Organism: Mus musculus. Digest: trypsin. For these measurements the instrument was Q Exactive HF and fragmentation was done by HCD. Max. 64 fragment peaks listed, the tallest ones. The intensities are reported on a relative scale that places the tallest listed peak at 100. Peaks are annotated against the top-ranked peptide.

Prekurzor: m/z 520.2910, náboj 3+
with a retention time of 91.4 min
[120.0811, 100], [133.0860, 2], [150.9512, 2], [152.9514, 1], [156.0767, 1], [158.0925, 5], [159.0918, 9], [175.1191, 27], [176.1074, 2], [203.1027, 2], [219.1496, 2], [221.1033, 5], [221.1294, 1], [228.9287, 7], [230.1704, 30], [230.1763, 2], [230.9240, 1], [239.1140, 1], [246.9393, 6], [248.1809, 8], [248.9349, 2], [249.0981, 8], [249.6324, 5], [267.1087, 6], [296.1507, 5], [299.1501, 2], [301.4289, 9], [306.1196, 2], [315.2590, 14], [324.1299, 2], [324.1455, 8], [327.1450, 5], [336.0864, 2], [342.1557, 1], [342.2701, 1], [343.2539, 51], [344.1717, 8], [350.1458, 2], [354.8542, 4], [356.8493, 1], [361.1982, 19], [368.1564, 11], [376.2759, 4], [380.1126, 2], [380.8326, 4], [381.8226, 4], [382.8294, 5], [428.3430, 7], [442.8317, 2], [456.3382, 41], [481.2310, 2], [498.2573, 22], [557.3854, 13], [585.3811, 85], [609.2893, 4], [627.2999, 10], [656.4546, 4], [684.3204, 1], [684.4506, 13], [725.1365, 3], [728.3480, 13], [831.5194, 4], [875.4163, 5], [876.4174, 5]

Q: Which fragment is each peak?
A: y(1) +R 175.1191; y(2) +W 361.1982; y(3) +H 498.2573; y(3)++ 249.6324; y(4) +E 627.2999; y(5) +T 728.3480; y(6) +F 875.4163; b(1) +[TMT6plex]-L 343.2539; b(2) +L 456.3382; b(3) +E 585.3811; b(4) +V 684.4506; b(5) +F 831.5194; y(1)-NH3 158.0925; y(2)-NH3 344.1717; y(3)-NH3 481.2310; y(4)-H2O 609.2893; a(1) 315.2590; a(2) 428.3430; a(3) 557.3854; a(4) 656.4546; internal EH-CO 239.1140; internal EH-H2O 249.0981; internal EH 267.1087; internal HW-CO 296.1507; internal HW 324.1455; internal TEH-H2O 350.1458; internal TEH 368.1564; imm(F) 120.0811; imm(W) 159.0918; tag ion 230.1704; y(6) 13C 876.4174

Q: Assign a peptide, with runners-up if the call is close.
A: [TMT6plex]-LLEVFTEHWR, probability 99%

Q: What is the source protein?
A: Golgi-specific brefeldin A-resistance guanine nucleotide exchange factor 1 (Gbf1, Q6DFZ1), residues 801 to 810.

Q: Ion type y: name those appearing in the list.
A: y1, y2, y3, y4, y5 and y6.